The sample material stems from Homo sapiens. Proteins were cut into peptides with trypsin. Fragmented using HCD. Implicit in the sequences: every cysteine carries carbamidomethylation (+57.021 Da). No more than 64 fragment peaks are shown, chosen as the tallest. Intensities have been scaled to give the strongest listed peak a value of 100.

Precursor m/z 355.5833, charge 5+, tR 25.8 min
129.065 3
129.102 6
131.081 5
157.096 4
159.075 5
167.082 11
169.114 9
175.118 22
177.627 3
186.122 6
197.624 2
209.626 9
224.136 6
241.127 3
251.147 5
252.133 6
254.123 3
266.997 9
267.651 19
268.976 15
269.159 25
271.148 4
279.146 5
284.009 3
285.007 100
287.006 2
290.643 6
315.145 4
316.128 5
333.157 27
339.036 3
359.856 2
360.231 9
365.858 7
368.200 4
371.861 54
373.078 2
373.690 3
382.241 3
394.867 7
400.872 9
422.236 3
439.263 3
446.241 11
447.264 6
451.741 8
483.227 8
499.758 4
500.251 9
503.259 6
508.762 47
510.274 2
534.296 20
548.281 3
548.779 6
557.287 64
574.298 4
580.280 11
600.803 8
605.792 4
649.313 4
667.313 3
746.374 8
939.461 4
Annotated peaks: y1 +R 175.118, y3 +GK 360.231, y4 +S 447.264, y4^2 224.136, y5 +S 534.296, y5^2 267.651, y7 +PD 746.374, y7^2 373.690, y8^2 +R 451.741, y9^2 +N 508.762, y10^2 +P 557.287, y10^3 371.861, y11^2 +S 600.803, y11^3 400.872, b2 +KG 186.122, b3 +M[Oxidation] 333.157, b3^2 167.082, b4 +L 446.241, b5 +G 503.259, b5^2 252.133, b6 +A 574.298, y9-H2O^2 499.758, y9-NH3^2 500.251, y10-H2O^2 548.281, y10-NH3^2 548.779, b3-CH4SO 269.159, b3-H2O 315.145, b3-NH3 316.128, b4-CH4SO 382.241, b5-CH4SO 439.263, int GA 129.065, int AS-CO 131.081, int AS 159.075, int NR 271.148, int PNR 368.200, int NRPD 483.227, int PNRPD 580.280, int PNRPDS 667.313
Ranked matches:
- KGM[Oxidation]LGASPNRPDSSGKR (confidence 0.99)
Molecular formula: C71H124N26O25S
Precursor mass error: -8.5 ppm
Explained intensity: 67%
Cleavages seen: 13 of 16
Source protein: Protein FAM219B (FAM219B, Q5XKK7)
Species: Homo sapiens
Observed mass: 1772.880 Da